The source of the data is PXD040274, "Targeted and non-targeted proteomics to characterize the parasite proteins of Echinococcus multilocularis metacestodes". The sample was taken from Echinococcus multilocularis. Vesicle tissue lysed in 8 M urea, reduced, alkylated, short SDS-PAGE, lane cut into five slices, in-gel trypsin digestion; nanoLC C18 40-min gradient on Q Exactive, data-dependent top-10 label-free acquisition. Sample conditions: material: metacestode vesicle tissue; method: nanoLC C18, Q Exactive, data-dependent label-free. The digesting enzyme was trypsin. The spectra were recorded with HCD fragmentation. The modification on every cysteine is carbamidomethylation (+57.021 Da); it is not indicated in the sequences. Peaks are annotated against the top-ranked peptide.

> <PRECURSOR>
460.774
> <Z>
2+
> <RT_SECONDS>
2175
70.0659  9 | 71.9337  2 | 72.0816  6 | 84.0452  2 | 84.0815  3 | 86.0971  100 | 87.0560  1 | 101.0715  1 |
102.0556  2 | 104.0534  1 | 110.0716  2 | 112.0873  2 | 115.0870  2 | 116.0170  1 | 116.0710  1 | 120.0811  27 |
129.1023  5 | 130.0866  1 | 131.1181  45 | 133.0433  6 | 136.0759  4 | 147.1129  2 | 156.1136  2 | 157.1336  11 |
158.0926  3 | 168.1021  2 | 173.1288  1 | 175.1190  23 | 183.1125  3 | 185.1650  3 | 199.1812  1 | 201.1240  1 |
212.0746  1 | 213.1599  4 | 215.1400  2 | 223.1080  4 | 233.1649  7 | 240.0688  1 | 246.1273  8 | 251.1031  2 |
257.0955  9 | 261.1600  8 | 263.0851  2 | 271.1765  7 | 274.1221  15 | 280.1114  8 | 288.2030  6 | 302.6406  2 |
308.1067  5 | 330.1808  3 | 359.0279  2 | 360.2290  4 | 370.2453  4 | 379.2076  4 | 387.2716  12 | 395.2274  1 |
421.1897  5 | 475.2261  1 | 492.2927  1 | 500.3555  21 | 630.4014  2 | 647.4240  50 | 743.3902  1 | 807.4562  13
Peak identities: 175.1190 y1; 288.2030 y2; 387.2716 y3; 500.3555 y4; 647.4240 y5; 807.4562 y6; 274.1221 b2; 421.1897 b3; 158.0926 y1-NH3; 271.1765 y2-NH3; 370.2453 y3-NH3; 630.4014 y5-NH3; 246.1273 a2; 185.1650 internal IV-CO; 213.1599 internal IV; 233.1649 internal FI-CO; 261.1600 internal FI; 280.1114 internal CF-CO; 308.1067 internal CF; 360.2290 internal FIV; 72.0816 V immonium; 86.0971 L/I immonium; 112.0873 R-NH3 immonium; 120.0811 F immonium; 133.0433 C(cam) immonium
Possible peptides:
* LCFIVLR, probability 99%
Formula: C43H73N11O9S; Intensity explained: 71%; Bond coverage: 6 of 6; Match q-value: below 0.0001; Taxon: Echinococcus multilocularis; Observed mass: 919.533 Da